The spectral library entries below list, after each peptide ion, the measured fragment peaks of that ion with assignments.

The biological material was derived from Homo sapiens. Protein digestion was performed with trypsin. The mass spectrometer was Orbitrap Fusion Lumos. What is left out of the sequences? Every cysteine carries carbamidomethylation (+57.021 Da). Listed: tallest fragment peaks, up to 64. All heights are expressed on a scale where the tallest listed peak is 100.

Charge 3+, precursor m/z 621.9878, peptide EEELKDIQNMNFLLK
159.091 ... 13
195.074 ... 16
201.123 ... 9
205.096 ... 11
213.085 ... 25
215.138 ... 13 internal-EL-CO
231.096 ... 35 a(2)
241.080 ... 50 b(2)-H2O
242.184 ... 13 y(2)-H2O
243.134 ... 10 internal-EL
246.088 ... 10 internal-NM
259.091 ... 15 b(2)
260.195 ... 37 y(2)
261.155 ... 15 internal-FL
262.117 ... 10 internal-NF
275.079 ... 9
329.215 ... 9
348.186 ... 14
357.211 ... 14 internal-LKD
370.121 ... 31 b(3)-H2O
373.278 ... 19 y(3)
375.196 ... 11
393.156 ... 11 internal-MNF
406.212 ... 16
468.242 ... 12
483.208 ... 16 b(4)-H2O
507.201 ... 11 internal-NMNF
520.345 ... 21 y(4)
566.053 ... 15
577.291 ... 15
605.231 ... 16
612.803 ... 10
634.388 ... 59 y(5)
674.354 ... 9
682.366 ... 15 y(11)(2+)
708.318 ... 16
724.355 ... 16
725.351 ... 19
726.327 ... 100 b(6)-H2O
739.418 ... 9
754.406 ... 12
765.429 ... 34 y(6)
794.393 ... 13
795.393 ... 24
796.397 ... 30
811.412 ... 14
839.408 ... 54 b(7)-H2O
856.436 ... 15
862.444 ... 20 y(7)-NH3
879.468 ... 96 y(7)
908.415 ... 10
909.410 ... 20
924.432 ... 11
925.433 ... 27
967.474 ... 12 b(8)-H2O
973.469 ... 9
974.475 ... 10
990.501 ... 27 y(8)-NH3
991.492 ... 11
1007.532 ... 13 y(8)
1018.501 ... 13
1064.480 ... 11
1095.536 ... 16
1235.625 ... 17 y(10)
Est. probability: 0.99

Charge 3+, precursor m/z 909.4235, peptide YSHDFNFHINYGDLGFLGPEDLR
169.133 ... 22
178.217 ... 87
181.136 ... 22
211.259 ... 23
263.138 ... 55
288.203 ... 82 y(2)
295.177 ... 22
326.172 ... 31
359.917 ... 26
388.159 ... 24 b(3)
422.666 ... 25
435.184 ... 28
450.158 ... 32
472.278 ... 49
491.252 ... 26
510.722 ... 36
524.722 ... 28 b(8)(2+)
548.271 ... 100
619.347 ... 59
629.327 ... 36 y(5)
647.339 ... 48
686.349 ... 86 y(6)
744.390 ... 42
756.199 ... 24
805.842 ... 40 b(13)(2+)
890.893 ... 32 b(15)(2+)
1003.517 ... 50 y(9)
1038.533 ... 26
1072.019 ... 55
1077.547 ... 32
1116.594 ... 29 y(10)
1178.568 ... 28
1190.598 ... 30
1288.641 ... 43 y(12)
1451.718 ... 30 y(13)
1565.778 ... 37 y(14)
Est. probability: 0.99

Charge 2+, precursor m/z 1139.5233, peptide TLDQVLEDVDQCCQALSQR
175.118 ... 15 y(1)
178.220 ... 13
187.144 ... 26 a(2)
215.139 ... 24 b(2)
228.134 ... 6 internal-QV
244.092 ... 36 internal-DQ
303.177 ... 10 y(2)
312.154 ... 6 b(3)-H2O
330.165 ... 21 b(3)
343.161 ... 23 internal-DQV
347.191 ... 16
357.176 ... 11 internal-LDQ
359.157 ... 8
385.174 ... 7
390.210 ... 56 y(3)
411.223 ... 7
426.197 ... 11
440.215 ... 10 b(4)-H2O
441.207 ... 6
456.244 ... 13 internal-LDQV
458.224 ... 35 b(4)
489.307 ... 8
503.293 ... 24 y(4)
512.272 ... 5
522.258 ... 15
529.299 ... 16 a(5)
539.285 ... 18 b(5)-H2O
540.271 ... 14 b(5)-NH3
557.293 ... 31 b(5)
574.066 ... 5
574.331 ... 26 y(5)
652.364 ... 8 b(6)-H2O
670.371 ... 7 b(6)
702.390 ... 11 y(6)
799.409 ... 7 b(7)
862.423 ... 22 y(7)
882.449 ... 6
914.445 ... 8 b(8)
995.494 ... 7 b(9)-H2O
1022.447 ... 36 y(8)
1082.943 ... 6
1132.513 ... 7
1133.476 ... 19 y(9)-NH3
1150.505 ... 58 y(9)
1154.553 ... 11
1225.584 ... 9
1248.504 ... 10 y(10)-NH3
1265.534 ... 100 y(10)
1364.600 ... 45 y(11)
1425.703 ... 15
1426.688 ... 7
1462.605 ... 8 y(12)-NH3
1479.632 ... 77 y(12)
1590.666 ... 13 y(13)-H2O
1608.668 ... 72 y(13)
1685.733 ... 7
1703.746 ... 10 y(14)-H2O
1721.754 ... 95 y(14)
1820.856 ... 25
1821.802 ... 10
Est. probability: 0.99